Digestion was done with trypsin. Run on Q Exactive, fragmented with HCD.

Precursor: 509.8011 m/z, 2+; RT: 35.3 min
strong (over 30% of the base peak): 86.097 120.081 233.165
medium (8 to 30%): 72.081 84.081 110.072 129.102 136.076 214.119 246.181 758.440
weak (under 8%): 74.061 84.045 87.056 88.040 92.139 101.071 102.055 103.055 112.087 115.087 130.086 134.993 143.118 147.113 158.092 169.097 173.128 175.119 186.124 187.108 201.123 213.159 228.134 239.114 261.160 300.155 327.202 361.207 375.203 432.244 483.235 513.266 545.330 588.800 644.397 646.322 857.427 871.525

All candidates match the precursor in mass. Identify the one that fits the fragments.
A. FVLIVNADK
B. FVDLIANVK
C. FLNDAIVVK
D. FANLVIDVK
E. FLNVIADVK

The answer is E. Matched b and y ion counts: 2 for A, 3 for B, 7 for C, 4 for D and 10 for E.

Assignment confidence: 99%
Peak assignments: 72.081 imm(V), 84.081 imm(K-NH3), 86.097 imm(L/I), 87.056 imm(N), 88.040 imm(D), 120.081 imm(F), 129.102 y1-H2O, 130.086 y1-NH3, 147.113 y1, 186.124 int(NV-CO), 213.159 int(VI), 214.119 int(NV), 228.134 int(LN), 233.165 a2, 246.181 y2, 261.160 b2, 300.155 int(IAD), 327.202 int(LNV), 361.207 y3, 375.203 b3, 432.244 y4, 545.330 y5, 644.397 y6, 758.440 y7, 871.525 y8